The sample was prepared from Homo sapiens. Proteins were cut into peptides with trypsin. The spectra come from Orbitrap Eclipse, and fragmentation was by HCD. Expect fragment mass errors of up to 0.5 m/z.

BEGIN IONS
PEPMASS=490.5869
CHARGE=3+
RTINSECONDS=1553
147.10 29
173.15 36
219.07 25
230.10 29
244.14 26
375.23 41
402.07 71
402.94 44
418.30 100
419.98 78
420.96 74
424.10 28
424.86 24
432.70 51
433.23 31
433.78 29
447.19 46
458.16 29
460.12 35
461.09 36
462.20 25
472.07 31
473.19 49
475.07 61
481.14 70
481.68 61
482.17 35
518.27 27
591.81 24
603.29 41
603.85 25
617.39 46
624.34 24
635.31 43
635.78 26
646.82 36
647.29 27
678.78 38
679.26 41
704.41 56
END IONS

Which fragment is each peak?
y1 +K at 147.10 | y4 +SGR at 447.19 | y6 +GL at 617.39 | y7 +S at 704.41 | y10^2 +AM[Oxidation]I at 518.27 | y11^2 +M[Oxidation] at 591.81 | y12^2 +S at 635.31 | y12^3 at 424.10 | y13^2 +S at 679.26 | a2 at 173.15

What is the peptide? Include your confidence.
1. LSSM[Oxidation]AM[Oxidation]ISGLSGRK (confidence 99%)

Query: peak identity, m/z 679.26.
At m/z 679.26 the ion is y13^2, which denotes the last 13 residues (SSMAMISGLSGRK), charge 2+.

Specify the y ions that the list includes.
y1, y4, y6, y7, y10, y11, y12 and y13.